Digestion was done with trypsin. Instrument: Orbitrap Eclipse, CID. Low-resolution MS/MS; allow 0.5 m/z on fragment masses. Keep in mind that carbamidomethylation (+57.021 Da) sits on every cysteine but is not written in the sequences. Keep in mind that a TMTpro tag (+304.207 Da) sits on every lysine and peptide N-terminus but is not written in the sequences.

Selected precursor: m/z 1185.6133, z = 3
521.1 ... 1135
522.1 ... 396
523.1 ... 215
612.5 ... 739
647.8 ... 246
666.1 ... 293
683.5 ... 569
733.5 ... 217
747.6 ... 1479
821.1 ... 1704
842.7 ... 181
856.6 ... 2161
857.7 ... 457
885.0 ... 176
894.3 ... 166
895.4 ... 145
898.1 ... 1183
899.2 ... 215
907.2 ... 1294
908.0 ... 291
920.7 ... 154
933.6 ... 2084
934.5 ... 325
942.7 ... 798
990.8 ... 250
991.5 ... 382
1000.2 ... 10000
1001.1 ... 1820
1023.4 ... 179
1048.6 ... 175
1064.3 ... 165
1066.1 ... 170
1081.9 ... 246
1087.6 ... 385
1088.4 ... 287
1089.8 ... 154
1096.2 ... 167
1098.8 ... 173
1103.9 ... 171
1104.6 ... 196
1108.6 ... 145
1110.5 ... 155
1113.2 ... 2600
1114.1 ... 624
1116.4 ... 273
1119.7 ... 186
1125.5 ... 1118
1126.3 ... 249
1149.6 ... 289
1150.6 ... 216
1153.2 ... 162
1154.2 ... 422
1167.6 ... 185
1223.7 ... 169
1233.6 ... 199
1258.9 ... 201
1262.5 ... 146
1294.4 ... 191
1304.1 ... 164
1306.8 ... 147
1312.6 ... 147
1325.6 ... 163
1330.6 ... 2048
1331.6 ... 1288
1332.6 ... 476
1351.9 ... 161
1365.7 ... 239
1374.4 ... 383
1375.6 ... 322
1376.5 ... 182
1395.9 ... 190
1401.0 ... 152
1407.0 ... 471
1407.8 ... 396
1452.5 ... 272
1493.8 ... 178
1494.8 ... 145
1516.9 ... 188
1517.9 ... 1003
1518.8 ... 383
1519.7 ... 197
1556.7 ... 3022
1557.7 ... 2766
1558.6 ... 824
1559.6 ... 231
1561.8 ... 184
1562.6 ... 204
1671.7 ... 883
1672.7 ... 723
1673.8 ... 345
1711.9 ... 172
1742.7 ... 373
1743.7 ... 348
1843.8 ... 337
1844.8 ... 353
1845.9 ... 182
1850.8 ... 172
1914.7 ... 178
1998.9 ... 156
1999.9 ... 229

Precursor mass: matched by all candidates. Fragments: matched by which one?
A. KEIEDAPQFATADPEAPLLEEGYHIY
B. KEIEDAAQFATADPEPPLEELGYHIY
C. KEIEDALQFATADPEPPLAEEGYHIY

B; KEIEDAAQFATADPEPPLEELGYHIY. Matching the b and y ions to the spectrum gives 11 for A, 31 for B and 8 for C.

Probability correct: 0.99
Annotated peaks: y11+ = 1330.6, y13+ = 1556.7, y14+ = 1671.7, y15+ = 1742.7, y16+ = 1843.8, b5++ = 612.5, b6++ = 647.8, b7+ = 1365.7, b7++ = 683.5, b8++ = 747.6, b9++ = 821.1, b10++ = 856.6, b11++ = 907.2, b12++ = 942.7, b13++ = 1000.2, b15++ = 1113.2, b21++ = 1452.5, b23++ = 1562.6, b25+++ = 1125.5, b11-H2O++ = 898.1, b12-H2O++ = 933.6, y11+ M+1 = 1331.6, y13+ M+1 = 1557.7, y14+ M+1 = 1672.7, y15+ M+1 = 1743.7, y16+ M+1 = 1844.8